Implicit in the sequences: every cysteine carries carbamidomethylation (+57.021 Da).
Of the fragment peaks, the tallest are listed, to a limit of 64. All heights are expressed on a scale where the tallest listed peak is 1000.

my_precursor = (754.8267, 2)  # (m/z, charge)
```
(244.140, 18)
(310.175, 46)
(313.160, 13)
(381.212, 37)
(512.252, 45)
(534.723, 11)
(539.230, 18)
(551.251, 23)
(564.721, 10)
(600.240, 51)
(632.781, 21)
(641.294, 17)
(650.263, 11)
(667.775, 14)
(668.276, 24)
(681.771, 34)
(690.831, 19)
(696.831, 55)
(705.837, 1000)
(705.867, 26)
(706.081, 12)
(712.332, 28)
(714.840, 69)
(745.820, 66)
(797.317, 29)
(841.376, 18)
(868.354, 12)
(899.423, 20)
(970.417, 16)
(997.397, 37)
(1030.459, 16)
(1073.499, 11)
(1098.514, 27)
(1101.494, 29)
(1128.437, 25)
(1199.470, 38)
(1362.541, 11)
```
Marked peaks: y2 +YK at 310.175, y3 +A at 381.212, y4 +M at 512.252, y5 +E at 641.294, y6 +A at 712.332, y7 +E at 841.376, y8 +E at 970.417, y9 +K at 1098.514, b2 +RS at 244.140, b4 +S(+79.97)K at 539.230, b5 +E at 668.276, b6 +E at 797.317, b7 +A at 868.354, b8 +E at 997.397, b9 +M at 1128.437, b9²⁺ at 564.721, b10 +A at 1199.470, b10²⁺ at 600.240, b11 +Y at 1362.541, b11²⁺ at 681.771, y11-H2O²⁺ at 667.775, b3-H3PO4 at 313.160, b5-H2O at 650.263, b8-H3PO4 at 899.423, b9-H3PO4 at 1030.459, b10-H3PO4 at 1101.494, b10-H3PO4²⁺ at 551.251, b11-H3PO4²⁺ at 632.781, prec-H3PO4²⁺ at 705.837, prec-H2O²⁺ at 745.820
First choice: RSS(+79.97)KEEAEMAYK (85%); RS(+79.97)SKEEAEMAYK (15%)
Theoretical neutral mass: 1507.6378 Da; Share of listed intensity explained: 90%; Cleavages seen: 10 of 11; Protein: Polymeric immunoglobulin receptor (PIGR, P01833); Protein positions: 733-744; Taxon: Homo sapiens; Precursor neutral mass: 1507.639 Da; Order not shown by the fragments: R1-S2

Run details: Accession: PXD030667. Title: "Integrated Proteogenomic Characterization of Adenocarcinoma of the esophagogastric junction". Material from Homo sapiens was analysed. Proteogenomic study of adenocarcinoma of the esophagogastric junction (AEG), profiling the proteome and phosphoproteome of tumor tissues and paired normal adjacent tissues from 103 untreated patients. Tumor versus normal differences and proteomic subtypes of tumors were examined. Protein cleavage by trypsin. Measured on autoflex.